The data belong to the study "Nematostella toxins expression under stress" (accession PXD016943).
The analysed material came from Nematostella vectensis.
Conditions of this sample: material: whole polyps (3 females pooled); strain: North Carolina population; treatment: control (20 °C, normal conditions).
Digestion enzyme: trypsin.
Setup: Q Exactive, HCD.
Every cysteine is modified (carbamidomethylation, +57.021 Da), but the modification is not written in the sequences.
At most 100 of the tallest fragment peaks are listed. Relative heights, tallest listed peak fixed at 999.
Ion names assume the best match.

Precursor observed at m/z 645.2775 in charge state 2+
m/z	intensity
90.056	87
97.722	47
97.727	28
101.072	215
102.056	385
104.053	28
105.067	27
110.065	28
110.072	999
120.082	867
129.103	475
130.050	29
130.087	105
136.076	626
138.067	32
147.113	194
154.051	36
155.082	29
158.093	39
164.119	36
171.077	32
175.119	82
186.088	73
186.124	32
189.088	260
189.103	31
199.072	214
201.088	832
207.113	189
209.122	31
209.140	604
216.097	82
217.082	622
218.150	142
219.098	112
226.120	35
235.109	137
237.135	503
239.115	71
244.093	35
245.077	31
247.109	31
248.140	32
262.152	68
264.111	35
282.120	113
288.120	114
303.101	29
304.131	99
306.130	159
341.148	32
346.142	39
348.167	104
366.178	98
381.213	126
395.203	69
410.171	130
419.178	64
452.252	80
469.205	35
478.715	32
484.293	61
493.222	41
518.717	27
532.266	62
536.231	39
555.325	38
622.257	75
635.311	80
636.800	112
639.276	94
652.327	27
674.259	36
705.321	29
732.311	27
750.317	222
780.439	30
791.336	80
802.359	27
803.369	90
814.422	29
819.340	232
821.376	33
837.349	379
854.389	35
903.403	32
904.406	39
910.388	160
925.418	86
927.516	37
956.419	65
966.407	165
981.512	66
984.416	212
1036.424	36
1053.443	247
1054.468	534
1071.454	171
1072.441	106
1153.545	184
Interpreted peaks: y1+ = 90.056, imm(Q) = 101.072, imm(E) = 102.056, imm(H) = 110.072, imm(F) = 120.082, y2-H2O+ = 201.088, y2+ = 219.098, b3-H2O+ = 264.111, b3+ = 282.120, y3-H2O+ = 288.120, y3+ = 306.130, PNE internal = 341.148, b8-H2O++ = 410.171, b8++ = 419.178, PNEQ internal = 469.205, b10++ = 536.231, b6+ = 622.257, b7-H2O+ = 732.311, b7+ = 750.317, b8-H2O+ = 819.340, b8+ = 837.349, a9+ = 956.419, b9-H2O+ = 966.407, b9+ = 984.416, b10-H2O+ = 1053.443, b10+ = 1071.454
Proposed peptide: GSHPNEQSFSEA, probability 0.99
Molecular formula: C53H76N16O22
Mass error: +6.5 ppm
Explained intensity: 43%
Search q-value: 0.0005
Protein match: Uncharacterized protein (NEMVEDRAFT_v1g245614, A7SJ78)
Residues: 75-86
Protein's organism: Nematostella vectensis
Termini: one end was not made by the enzyme